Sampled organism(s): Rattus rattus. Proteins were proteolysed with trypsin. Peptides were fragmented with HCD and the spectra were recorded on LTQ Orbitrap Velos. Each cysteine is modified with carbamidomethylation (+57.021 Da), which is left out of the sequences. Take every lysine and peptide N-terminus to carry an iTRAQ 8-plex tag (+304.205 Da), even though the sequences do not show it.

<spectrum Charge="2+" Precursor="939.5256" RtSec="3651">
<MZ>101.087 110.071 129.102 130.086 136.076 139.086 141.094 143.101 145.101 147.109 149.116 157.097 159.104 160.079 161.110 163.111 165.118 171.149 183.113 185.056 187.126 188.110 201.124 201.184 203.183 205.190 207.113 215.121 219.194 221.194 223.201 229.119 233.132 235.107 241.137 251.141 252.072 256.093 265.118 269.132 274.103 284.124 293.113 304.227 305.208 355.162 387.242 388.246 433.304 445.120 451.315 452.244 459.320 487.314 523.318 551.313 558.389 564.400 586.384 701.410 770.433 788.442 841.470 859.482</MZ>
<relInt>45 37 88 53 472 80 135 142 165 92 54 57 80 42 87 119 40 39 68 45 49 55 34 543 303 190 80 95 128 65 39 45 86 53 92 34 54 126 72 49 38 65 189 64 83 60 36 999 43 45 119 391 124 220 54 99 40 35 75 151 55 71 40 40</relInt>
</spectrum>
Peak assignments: 451.315 is y1, 564.400 is y2, 452.244 is b1, 551.313 is b2, 433.304 is y1-H2O, 487.314 is b2-CH4SO, 586.384 is b3-CH4SO, 701.410 is b4-CH4SO, 788.442 is b5-CH4SO, 859.482 is b6-CH4SO, 523.318 is a2, 136.076 is immonium Y, 305.208 is whole tag
Candidates: {"M[+15.9949]VVDSAYEVIK": "fairly high"}
Modified residues: oxidation on M1
Elemental formula: C70[13C]14H140N18[15N]2O25S
Calculated mass: 1877.0430 Da
Mass error: -3.4 ppm
Share of listed intensity explained: 25%
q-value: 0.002
Protein match: L-lactate dehydrogenase B chain (Ldhb, P42123)
Position in protein: 234-244
Residues whose order the peaks leave open: V3-V9